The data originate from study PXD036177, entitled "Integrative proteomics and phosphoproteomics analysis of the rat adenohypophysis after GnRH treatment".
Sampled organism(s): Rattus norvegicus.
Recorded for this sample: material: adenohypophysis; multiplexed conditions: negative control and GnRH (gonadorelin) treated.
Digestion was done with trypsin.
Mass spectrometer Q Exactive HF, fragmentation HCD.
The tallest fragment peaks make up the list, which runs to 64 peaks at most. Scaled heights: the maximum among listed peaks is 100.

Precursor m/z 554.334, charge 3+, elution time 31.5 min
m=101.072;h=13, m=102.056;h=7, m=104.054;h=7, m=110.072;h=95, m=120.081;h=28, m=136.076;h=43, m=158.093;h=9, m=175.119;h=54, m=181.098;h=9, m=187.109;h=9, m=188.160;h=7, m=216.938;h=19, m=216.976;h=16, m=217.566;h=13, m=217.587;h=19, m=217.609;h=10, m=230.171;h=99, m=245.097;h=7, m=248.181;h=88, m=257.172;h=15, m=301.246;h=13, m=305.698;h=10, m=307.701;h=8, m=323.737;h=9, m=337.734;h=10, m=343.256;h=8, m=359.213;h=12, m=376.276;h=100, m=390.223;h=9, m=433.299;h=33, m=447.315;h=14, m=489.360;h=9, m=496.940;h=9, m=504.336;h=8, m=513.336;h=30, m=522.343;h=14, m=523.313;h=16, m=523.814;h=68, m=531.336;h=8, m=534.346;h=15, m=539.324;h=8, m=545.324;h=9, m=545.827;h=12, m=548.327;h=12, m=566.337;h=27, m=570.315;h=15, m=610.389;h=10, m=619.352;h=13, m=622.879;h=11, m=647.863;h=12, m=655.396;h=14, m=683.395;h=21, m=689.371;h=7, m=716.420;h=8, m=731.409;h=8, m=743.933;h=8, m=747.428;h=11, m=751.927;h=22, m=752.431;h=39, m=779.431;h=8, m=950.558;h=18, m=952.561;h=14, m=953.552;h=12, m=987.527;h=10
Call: (+229.16)-SK(+229.16)PMTQILER
Confidence: fairly confident, 90%
Mods: a TMT 6/10/11-plex tag on the N-terminus and a TMT 6/10/11-plex tag on K2 | Molecular formula: C67[13C]8H131N17[15N]2O20S | Matched intensity: 21% | Source protein: Inositol hexakisphosphate and diphosphoinositol-pentakisphosphate kinase 1 (Ppip5k1, P0C644) | Position in protein: 70-79 | Organism: Rattus norvegicus | Order not shown by the fragments: S1-K2, P3-Q6, L8-E9
Identified fragments: 101.072 (Q immonium), 102.056 (E immonium), 104.054 (M immonium), 158.093 (y(1)-NH3), 175.119 (y(1)), 230.171 (cleaved tag), 337.734 (b(2) 2+), 548.327 (prec-H2O 3+), 566.337 (b(6) 2+), 622.879 (b(7) 2+), 743.933 (b(9) 2+), 987.527 (y(8))